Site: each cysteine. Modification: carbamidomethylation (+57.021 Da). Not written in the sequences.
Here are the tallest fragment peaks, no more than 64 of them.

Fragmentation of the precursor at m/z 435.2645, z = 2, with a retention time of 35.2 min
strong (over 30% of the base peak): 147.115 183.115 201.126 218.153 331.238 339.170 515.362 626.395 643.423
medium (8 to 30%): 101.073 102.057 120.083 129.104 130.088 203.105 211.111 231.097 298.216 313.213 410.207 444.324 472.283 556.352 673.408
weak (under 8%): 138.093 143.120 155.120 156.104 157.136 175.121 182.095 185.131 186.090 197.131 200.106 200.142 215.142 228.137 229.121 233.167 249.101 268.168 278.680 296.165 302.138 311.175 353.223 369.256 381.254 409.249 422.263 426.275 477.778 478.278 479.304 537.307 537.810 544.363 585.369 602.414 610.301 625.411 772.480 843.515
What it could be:
- [Gln->pyro-Glu]-QAALLATAK (0.45)
Measured neutral mass: 868.514 Da
Ion assignments: y1 +K 147.115, y2 +A 218.153, y1-NH3 130.088, y2-NH3 201.126

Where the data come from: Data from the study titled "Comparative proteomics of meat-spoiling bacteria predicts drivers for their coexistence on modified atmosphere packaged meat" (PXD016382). Sample conditions: material: bacterial cells; medium: meat simulation medium; time: exponential growth phase. Cleavage enzyme: trypsin. Precursors were fragmented using HCD; instrument: Q Exactive HF-X.